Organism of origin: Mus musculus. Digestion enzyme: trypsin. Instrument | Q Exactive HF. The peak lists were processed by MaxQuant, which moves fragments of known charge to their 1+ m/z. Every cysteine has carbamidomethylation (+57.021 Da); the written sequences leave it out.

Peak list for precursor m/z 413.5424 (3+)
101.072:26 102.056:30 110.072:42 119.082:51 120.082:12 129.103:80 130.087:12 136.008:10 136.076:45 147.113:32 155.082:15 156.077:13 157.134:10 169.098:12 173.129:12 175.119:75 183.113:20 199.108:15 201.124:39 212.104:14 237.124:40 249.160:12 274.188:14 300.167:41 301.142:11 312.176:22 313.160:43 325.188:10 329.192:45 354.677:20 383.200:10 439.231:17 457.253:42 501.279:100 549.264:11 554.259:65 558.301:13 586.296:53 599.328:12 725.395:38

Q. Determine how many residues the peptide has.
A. It contains 10 residues.

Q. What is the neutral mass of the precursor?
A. 1237.605 Da [(m/z − 1.00728) × 3].

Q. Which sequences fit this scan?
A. RTAQEVDTYR
P(correct): 99%

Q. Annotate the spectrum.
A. 175.119 -> y1 | 554.259 -> y4 | 586.296 -> b5 | 329.192 -> b3 | 136.076 -> imm Y | 457.253 -> b4 | 102.056 -> imm E | 101.072 -> imm Q | 439.231 -> y3 | 558.301 -> a5

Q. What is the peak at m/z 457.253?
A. m/z 457.253: b4, the first 4 residues (RTAQ), charge 1+.

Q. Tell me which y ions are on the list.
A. y1, y3 and y4.